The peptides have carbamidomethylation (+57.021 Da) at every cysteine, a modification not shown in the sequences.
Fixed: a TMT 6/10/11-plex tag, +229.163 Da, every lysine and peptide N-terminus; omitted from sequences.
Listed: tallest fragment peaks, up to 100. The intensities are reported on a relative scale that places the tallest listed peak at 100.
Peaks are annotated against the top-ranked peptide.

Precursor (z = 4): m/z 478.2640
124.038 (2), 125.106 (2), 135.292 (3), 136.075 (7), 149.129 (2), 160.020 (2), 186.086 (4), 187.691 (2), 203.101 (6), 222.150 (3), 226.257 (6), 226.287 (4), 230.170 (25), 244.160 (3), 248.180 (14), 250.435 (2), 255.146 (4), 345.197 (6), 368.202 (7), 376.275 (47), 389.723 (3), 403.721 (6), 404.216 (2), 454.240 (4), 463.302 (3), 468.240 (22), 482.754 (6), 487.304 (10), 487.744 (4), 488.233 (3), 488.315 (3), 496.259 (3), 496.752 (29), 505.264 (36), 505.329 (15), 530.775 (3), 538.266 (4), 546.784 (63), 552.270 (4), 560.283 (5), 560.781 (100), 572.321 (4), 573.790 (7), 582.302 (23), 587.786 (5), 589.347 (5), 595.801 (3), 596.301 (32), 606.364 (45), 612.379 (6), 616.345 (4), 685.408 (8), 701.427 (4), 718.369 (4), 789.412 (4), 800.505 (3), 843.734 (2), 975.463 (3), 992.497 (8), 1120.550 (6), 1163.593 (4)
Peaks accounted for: [(376.275, "y1 +K"), (222.150, "b2(2+) +GR"), (368.202, "b4(2+) +YE"), (403.721, "b5(2+) +A"), (468.240, "b6(2+) +E"), (992.497, "b7 +G"), (496.752, "b7(2+)"), (1120.550, "b8 +Q"), (560.781, "b8(2+)"), (596.301, "b9(2+) +A"), (487.304, "y2-H2O"), (244.160, "y2-H2O(2+)"), (718.369, "b4-NH3"), (789.412, "b5-NH3"), (975.463, "b7-NH3"), (487.744, "b7-H2O(2+)"), (552.270, "b8-NH3(2+)"), (587.786, "b9-NH3(2+)"), (186.086, "internal-GQ"), (136.075, "imm Y"), (230.170, "tag ion")]
Assignment: GRYEAEGQALTEK - 99%
Mods: only the fixed ones
Error: -2.2 ppm
Matched intensity: 51%
Bond coverage: 8 of 12
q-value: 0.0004
Protein: Protein bicaudal D homolog 2 (BICD2, Q8TD16)
Residues: 472-484
Order taken from the database: G1-R2, Y3-E4, L10-E12

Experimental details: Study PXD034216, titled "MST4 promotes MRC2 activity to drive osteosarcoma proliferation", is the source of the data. Organism of origin: Homo sapiens. Recorded for this sample: strain: SaOS-2; material: osteosarcoma cells; tmt mix: MST4 overexpression and empty vector control, three replicates each. Digestion enzyme: trypsin. Fragmentation by HCD; spectra measured on Orbitrap Fusion.